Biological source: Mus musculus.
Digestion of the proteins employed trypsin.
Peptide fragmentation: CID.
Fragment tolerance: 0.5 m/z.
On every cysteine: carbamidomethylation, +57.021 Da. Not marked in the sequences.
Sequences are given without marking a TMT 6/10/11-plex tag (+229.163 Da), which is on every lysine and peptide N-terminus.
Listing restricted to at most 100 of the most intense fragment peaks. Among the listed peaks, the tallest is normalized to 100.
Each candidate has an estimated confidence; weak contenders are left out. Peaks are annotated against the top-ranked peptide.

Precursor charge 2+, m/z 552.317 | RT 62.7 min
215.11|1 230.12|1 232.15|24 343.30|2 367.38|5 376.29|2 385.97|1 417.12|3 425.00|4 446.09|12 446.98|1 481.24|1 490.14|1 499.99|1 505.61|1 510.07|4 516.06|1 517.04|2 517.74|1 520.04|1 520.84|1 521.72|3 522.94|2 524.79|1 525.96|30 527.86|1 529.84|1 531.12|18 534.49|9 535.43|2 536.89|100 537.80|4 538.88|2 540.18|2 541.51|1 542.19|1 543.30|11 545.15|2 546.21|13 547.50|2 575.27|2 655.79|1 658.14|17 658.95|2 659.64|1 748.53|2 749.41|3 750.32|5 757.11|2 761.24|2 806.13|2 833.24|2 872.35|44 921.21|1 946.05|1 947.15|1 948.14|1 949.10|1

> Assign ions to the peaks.
232.15 y2+ | 446.09 y4+ | 761.24 y7+ | 343.30 b1+ | 658.14 b4+ | 872.35 b6+ | 446.98 y4+ isotope | 658.95 b4+ isotope

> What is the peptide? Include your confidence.
#1 LTVDVDGR (95%)

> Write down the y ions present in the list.
y2, y4 and y7.

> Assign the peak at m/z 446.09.
m/z 446.09 is due to y4+, that is, the last 4 residues (VDGR), charge 1+.

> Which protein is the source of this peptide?
RNA cytosine C(5)-methyltransferase NSUN2 (Nsun2, Q1HFZ0), residues 249 to 256.

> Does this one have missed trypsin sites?
The peptide contains none.